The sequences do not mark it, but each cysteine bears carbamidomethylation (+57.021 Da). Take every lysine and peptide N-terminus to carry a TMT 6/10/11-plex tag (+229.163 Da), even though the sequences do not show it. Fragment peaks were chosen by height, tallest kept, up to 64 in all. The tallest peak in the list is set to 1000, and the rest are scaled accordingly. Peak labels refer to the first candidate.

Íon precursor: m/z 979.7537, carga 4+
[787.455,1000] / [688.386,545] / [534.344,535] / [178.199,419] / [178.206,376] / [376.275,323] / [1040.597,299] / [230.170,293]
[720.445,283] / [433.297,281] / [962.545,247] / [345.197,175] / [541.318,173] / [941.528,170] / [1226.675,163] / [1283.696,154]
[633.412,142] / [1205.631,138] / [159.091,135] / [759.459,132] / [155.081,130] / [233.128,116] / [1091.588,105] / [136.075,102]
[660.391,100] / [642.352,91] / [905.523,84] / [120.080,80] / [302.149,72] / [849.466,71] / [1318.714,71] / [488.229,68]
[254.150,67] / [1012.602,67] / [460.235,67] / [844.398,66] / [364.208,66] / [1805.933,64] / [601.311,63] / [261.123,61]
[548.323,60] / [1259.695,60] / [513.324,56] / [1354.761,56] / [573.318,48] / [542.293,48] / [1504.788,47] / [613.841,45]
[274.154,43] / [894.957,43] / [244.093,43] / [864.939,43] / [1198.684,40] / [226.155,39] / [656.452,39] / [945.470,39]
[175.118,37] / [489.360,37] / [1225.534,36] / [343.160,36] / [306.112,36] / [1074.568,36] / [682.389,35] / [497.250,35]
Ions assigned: 376.275 y1 +K, 433.297 y2 +G, 534.344 y3 +T, 633.412 y4 +V, 720.445 y5 +S, 905.523 y7 +GQ, 962.545 y8 +G, 1091.588 y9 +E, 1205.631 y10 +N, 1318.714 y11 +L, 1504.788 y12 +W, 1805.933 y15 +PGF, 345.197 b1 +D, 541.318 b3 +PV, 688.386 b4 +F, 787.455 b5 +V, 941.528 b7 +PG, 1040.597 b8 +V, 1226.675 b9 +W, 1283.696 b10 +G, 1074.568 y9-NH3, 894.957 y15-NH3++, 513.324 a3, 660.391 a4, 759.459 a5, 1012.602 a8, 1198.684 a9, 155.081 PG internal, 233.128 PY-CO internal, 244.093 NE internal, 254.150 VPG internal, 261.123 PY internal, 302.149 PGF internal, 306.112 SAM[Oxidation] internal, 488.229 PGFW internal, 497.250 PGVWG internal, 601.311 PGFWL internal, 120.080 immonium F, 136.075 immonium Y, 159.091 immonium W, 230.170 intact tag
Candidate sequences:
  DPVFVPGVWGPYYSAM[Oxidation]VPGFWLNEGGQSVTGK (0.99)
Modifications: oxidation on M16
Monoisotopic mass: 3914.9748 Da
Error: +2.8 ppm
Intensity explained: 78%
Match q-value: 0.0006
Protein match: FGGY carbohydrate kinase domain-containing protein (Fggy, A2AJL3)
Position in protein: 306-337
Protein's organism: Mus musculus
Precursor neutral mass: 3914.986 Da
Residues the ladder does not order: P2-V3, P6-G7, P11-V17, P18-F20, G26-Q27

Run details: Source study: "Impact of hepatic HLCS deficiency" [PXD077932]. The specimen is from Mus musculus. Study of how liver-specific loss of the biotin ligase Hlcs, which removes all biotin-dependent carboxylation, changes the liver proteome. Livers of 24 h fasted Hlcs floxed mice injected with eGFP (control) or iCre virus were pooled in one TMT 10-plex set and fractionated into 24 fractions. The sample: run type: fraction series; material: liver; genotype: Hlcs floxed; time: 24 h fasted; tmt mix: eGFP-injected control and iCre-injected Hlcs liver knockout; fraction: 12. The peptides result from digestion with trypsin. Acquisition: HCD on Orbitrap Fusion Lumos.